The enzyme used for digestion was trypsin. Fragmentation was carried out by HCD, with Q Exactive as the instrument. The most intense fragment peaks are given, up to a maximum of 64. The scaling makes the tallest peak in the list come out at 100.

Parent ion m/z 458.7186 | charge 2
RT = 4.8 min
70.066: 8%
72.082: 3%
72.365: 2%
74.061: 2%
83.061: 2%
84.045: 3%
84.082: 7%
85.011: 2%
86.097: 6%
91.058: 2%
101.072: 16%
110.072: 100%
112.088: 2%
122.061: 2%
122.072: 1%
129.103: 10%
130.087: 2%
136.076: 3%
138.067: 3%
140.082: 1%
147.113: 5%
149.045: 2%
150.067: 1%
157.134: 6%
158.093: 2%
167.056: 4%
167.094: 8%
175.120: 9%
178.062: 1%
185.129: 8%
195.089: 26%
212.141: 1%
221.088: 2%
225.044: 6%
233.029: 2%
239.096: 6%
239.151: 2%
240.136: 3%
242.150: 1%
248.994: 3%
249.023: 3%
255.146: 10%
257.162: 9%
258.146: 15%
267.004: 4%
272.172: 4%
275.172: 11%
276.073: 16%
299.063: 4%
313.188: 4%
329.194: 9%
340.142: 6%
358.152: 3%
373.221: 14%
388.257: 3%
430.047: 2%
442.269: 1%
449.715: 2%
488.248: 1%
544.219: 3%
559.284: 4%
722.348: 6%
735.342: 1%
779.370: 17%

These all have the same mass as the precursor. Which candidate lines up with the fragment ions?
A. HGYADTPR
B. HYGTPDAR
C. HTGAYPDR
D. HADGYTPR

HGYADTPR (A). b and y ions matched to peaks: 10 for A, 4 for B, 2 for C and 5 for D.

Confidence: secure, 99%
Marked peaks: immonium H (110.07); b2+ (195.09); y7+ (779.37); y3+ (373.22); y2-NH3+ (255.15); y1+ (175.12); immonium P (70.07); a2+ (167.09); b3-H2O+ (340.14); y6+ (722.35); y5+ (559.28); y2+ (272.17); b3+ (358.15); immonium Y (136.08); b5+ (544.22); immonium R-NH3 (112.09); y1-NH3+ (158.09); parent-H2O++ (449.72); immonium T (74.06); y4+ (488.25)